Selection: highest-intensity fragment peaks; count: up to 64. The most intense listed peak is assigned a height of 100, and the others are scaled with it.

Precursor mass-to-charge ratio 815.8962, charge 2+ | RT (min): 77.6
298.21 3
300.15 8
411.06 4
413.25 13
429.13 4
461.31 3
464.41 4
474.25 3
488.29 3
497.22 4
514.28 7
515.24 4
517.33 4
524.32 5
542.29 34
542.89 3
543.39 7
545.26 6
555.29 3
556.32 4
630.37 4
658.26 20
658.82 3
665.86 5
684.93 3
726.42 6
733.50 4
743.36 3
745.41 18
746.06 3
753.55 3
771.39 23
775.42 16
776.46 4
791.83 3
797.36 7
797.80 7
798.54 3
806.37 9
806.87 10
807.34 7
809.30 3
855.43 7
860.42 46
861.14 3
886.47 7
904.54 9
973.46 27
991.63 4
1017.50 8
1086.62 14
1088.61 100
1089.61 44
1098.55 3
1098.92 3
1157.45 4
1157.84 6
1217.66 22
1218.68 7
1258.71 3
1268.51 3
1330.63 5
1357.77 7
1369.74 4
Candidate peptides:
#1 LC(cam)EAALIDPDSEAVK, 99%
Elemental formula: C69H115N17O26S; Calculated mass: 1629.7920 Da; Bonds covered: 7 of 14; Source protein: EF-hand domain-containing protein (AB1Y20_015666, A0AB34K167); Protein's organism: Prymnesium parvum
Labelled peaks: 300.15 (y3-NH3); 474.25 (b4); 517.33 (a5); 545.26 (b5); 658.26 (b6); 745.41 (y7); 753.55 (b7-H2O); 771.39 (b7); 806.87 (p-H2O(2+)); 860.42 (y8); 886.47 (b8); 973.46 (y9); 1086.62 (y10); 1098.55 (b10); 1357.77 (y13)

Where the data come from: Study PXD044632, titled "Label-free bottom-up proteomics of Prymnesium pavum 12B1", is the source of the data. Source species: Prymnesium parvum. Sample conditions: strain: 12B1; material: lyophilized cell pellet; extract: tryptic peptides (urea/SDS lysate). Protease used: trypsin. Fragmentation: CID; instrument: Orbitrap Fusion. Fragment tolerance: 0.5 m/z.